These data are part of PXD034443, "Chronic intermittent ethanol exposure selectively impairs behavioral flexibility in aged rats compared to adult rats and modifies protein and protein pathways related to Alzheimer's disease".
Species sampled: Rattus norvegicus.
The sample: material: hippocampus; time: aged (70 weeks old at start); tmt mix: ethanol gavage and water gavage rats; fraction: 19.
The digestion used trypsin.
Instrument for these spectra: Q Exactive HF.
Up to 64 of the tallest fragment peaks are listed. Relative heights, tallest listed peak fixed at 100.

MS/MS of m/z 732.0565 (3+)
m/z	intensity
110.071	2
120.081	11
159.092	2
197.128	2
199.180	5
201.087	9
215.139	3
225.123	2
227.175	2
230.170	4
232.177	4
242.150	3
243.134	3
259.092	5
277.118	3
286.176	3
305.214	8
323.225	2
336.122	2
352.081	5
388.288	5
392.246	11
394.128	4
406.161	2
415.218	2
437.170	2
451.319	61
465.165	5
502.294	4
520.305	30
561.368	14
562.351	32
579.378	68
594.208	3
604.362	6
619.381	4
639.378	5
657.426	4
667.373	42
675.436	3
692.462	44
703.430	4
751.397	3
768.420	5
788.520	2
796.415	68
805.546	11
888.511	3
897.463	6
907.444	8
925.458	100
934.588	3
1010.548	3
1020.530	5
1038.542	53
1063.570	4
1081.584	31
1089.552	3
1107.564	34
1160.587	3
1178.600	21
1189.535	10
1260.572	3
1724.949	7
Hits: {"(tmtpro)-SQFEELC(triox)AELLQK(tmtpro)": "90%"}
Modified residues: a TMTpro tag on the N-terminus, trioxidation on C7 and a TMTpro tag on K13
Chemical formula: C83[13C]14H158N18[15N]4O32S
Error: -0.3 ppm
Explained intensity: 81%
From protein: Heat shock protein 105 kDa (Hsph1, Q66HA8)
Location: 304-316
Organism: Rattus norvegicus
Neutral mass: 2193.148 Da
Matched peaks: [(925.458, "b5"), (796.415, "b4"), (579.378, "y2"), (451.319, "y1"), (1038.542, "b6"), (692.462, "y3"), (667.373, "b3"), (562.351, "y2-NH3"), (520.305, "b2"), (561.368, "y2-H2O"), (805.546, "y4"), (120.081, "Imm-F"), (392.246, "b1"), (1189.535, "b7"), (201.087, "int AE"), (305.214, "whole tag"), (907.444, "b5-H2O"), (897.463, "a5"), (352.081, "int C(triox)AE"), (465.165, "int ELC(triox)A"), (639.378, "a3"), (1020.530, "b6-H2O"), (259.092, "int EE"), (768.420, "a4"), (199.180, "int LL-CO"), (394.128, "int ELC(triox)"), (502.294, "b2-H2O"), (675.436, "y3-NH3"), (1010.548, "a6"), (1260.572, "b8"), (215.139, "int EL-CO"), (277.118, "int FE"), (243.134, "int EL"), (242.150, "int LQ"), (934.588, "y5"), (227.175, "int LL"), (336.122, "int LC(triox)A"), (406.161, "int FEE"), (788.520, "y4-NH3"), (225.123, "int EL-H2O")]